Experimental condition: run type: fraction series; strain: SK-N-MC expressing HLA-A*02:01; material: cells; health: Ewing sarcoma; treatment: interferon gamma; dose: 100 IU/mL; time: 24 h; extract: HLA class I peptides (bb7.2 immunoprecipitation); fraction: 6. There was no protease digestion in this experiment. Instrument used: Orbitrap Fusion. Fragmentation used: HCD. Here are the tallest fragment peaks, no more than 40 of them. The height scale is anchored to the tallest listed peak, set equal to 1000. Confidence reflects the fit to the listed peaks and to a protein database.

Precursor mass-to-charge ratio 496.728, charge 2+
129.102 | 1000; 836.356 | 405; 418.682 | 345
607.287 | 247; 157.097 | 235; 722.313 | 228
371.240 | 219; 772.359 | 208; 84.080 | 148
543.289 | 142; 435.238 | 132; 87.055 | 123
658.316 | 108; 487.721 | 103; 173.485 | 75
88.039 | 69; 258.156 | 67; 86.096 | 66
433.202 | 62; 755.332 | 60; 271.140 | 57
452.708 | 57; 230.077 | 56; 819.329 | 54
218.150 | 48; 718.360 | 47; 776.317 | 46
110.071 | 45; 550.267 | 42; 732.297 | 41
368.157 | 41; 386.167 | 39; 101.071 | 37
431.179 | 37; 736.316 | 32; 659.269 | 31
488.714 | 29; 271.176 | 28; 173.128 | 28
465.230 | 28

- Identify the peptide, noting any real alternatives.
  GVNDGDM(ox)RL, firm

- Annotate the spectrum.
  86.096 is imm. L/I; 87.055 is imm. N; 88.039 is imm. D; 129.102 is a2; 157.097 is b2; 230.077 is int. ND; 271.140 is b3; 271.176 is y2-NH3; 368.157 is b4-H2O; 371.240 is y3-CH4SO; 386.167 is b4; 418.682 is y7^2; 431.179 is b8^2; 435.238 is y3; 487.721 is precursor-H2O^2; 543.289 is y5-CH4SO; 550.267 is y4; 607.287 is y5; 658.316 is y6-CH4SO; 722.313 is y6; 772.359 is y7-CH4SO; 819.329 is y7-NH3; 836.356 is y7